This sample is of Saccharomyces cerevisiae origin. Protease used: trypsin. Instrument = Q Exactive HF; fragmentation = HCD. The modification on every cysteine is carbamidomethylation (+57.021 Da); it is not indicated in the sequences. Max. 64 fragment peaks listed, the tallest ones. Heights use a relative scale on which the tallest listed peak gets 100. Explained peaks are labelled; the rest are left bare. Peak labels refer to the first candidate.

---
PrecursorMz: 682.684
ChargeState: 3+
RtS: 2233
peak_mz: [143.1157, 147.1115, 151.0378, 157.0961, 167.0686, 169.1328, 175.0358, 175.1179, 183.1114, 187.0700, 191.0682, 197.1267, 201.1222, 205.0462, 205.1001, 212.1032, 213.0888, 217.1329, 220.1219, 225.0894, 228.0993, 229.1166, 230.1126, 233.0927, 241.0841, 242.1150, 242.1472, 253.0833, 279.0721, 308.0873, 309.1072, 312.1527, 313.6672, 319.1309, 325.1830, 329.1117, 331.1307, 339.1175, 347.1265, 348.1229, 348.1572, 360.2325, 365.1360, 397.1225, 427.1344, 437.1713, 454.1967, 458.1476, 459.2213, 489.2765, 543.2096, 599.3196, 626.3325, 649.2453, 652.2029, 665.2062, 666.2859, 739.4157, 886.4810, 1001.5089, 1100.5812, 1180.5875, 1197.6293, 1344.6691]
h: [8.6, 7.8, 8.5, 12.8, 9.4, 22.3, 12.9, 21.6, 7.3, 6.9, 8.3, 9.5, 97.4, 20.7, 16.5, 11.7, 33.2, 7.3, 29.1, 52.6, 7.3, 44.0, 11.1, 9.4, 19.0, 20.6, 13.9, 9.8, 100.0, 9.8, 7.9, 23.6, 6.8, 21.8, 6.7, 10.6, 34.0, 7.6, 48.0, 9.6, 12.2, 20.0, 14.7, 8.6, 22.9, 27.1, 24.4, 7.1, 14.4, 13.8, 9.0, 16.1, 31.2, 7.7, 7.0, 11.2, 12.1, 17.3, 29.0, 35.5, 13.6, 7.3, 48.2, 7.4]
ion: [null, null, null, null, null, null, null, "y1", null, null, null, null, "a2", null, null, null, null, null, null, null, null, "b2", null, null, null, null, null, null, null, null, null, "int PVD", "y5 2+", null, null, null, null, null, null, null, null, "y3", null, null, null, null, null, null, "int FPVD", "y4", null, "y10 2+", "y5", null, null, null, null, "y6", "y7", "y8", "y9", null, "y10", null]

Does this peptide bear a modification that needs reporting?
No, none.

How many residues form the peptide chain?
A total of 17 residues.

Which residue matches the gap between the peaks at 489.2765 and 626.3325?
That is a gap of 137.0560, so it matches histidine (H) (residue mass 137.0589).

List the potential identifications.
DLLQTMFPVDFIHEGKR
Probability correct: 0.99

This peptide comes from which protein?
Acetyl-CoA carboxylase (ACC1, Q00955), residues 613 to 629.

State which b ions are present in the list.
b2.